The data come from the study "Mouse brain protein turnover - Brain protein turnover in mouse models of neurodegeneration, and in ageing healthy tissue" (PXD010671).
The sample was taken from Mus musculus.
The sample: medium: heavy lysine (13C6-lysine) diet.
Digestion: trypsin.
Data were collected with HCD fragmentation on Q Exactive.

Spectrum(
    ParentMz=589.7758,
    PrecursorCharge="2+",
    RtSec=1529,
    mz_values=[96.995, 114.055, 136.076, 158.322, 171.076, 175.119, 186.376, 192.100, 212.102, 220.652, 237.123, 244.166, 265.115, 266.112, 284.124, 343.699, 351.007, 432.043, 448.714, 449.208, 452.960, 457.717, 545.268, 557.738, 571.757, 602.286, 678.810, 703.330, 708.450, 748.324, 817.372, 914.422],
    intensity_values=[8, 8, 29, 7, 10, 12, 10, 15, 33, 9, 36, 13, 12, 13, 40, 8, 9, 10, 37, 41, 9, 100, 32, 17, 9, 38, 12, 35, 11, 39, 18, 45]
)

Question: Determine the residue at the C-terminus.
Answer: Arginine (R)

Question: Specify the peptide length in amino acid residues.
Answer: The peptide is 11 residues long.

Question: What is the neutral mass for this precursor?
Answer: M = (m/z − 1.00728) × 2 = 1177.537 Da.

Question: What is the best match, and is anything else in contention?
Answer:
1. YTPNTGPSADR | confident

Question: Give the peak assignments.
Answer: 136.076 [Imm-Y], 175.119 [y1], 212.102 [int PN], 237.123 [a2], 265.115 [b2], 448.714 [y9-H2O++], 449.208 [y9-NH3++], 457.717 [y9++], 545.268 [y5], 602.286 [y6], 703.330 [y7], 817.372 [y8], 914.422 [y9]

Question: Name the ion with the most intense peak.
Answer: m/z 457.717 is identified as y9++, representing the last 9 residues (PNTGPSADR), charge 2+.

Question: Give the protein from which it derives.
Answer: MAM domain-containing glycosylphosphatidylinositol anchor protein 2 (Mdga2, P60755), residues 773 to 783.

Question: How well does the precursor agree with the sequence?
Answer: Referenced to the computed m/z of 589.7755, the error is +0.6 ppm.

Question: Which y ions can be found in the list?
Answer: y1, y5, y6, y7, y8 and y9.